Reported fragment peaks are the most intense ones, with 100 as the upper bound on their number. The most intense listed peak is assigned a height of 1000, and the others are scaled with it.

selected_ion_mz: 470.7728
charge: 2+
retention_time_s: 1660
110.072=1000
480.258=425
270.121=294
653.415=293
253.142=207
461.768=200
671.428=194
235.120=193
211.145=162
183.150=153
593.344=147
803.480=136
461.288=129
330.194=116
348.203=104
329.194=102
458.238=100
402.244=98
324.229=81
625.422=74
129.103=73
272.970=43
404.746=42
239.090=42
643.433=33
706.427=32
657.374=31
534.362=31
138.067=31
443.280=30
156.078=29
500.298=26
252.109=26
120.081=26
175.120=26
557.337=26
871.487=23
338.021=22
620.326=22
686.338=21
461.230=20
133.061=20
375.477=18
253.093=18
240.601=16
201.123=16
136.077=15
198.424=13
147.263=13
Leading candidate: HPIIPIHN - 99%
Modified residues: none; Chemical formula: C44H69N13O10; Calculated monoisotopic mass: 939.5290 Da; Precursor mass error: +2.1 ppm; Intensity explained: 79%; Bonds covered: 6 of 7; Neutral mass: 939.531 Da
Explained peaks: 110.07 = H immonium, 133.06 = y1+, 183.15 = internal PI-CO, 211.15 = internal PI, 235.12 = b2+, 252.11 = y2-H2O+, 253.09 = y2-NH3+, 270.12 = y2+, 324.23 = internal PII, 330.19 = b3-H2O+, 348.20 = b3+, 402.24 = y7++, 404.75 = b7++, 443.28 = b4-H2O+, 461.29 = b4+, 461.77 = precursor-H2O++, 480.26 = y4+, 593.34 = y5+, 643.43 = a6+, 653.42 = b6-H2O+, 671.43 = b6+, 706.43 = y6+, 803.48 = y7+

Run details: The sample was obtained from Homo sapiens. The fragments were produced by HCD.